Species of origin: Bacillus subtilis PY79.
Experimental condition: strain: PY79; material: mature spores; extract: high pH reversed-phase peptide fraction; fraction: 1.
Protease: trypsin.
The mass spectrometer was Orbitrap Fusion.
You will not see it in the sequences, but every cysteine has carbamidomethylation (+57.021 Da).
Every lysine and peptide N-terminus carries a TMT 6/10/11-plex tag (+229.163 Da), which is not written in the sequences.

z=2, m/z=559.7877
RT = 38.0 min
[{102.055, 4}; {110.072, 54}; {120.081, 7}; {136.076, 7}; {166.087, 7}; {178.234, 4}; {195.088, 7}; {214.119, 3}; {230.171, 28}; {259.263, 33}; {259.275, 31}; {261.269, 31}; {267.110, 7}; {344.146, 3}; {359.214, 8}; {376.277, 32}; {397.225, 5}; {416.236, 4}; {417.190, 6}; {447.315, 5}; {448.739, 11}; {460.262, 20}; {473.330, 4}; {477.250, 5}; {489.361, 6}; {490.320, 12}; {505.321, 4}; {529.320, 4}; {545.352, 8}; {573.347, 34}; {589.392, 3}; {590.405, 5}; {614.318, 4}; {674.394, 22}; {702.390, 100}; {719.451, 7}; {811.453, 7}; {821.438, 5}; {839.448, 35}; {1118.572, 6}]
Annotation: 166.087 [y(1)+], 417.190 [y(4)+], 359.214 [b(1)+], 460.262 [b(2)+], 573.347 [b(3)+], 702.390 [b(4)+], 839.448 [b(5)+], 448.739 [b(6)++], 477.250 [b(7)++], 821.438 [b(5)-H2O+], 545.352 [a(3)+], 674.394 [a(4)+], 811.453 [a(5)+], 1118.572 [prec+], 195.088 [internal-HG], 267.110 [internal-EH], 102.055 [imm E], 110.072 [imm H], 120.081 [imm F], 230.171 [tag ion]
Likeliest peptide: ETLEHGGF (very high)
PTMs: only the fixed ones | Mass error: +0.2 ppm | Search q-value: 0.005 | Protein match: Spore coat protein S (cotS, P46914) | Location: 205-212 | Taxon: Bacillus subtilis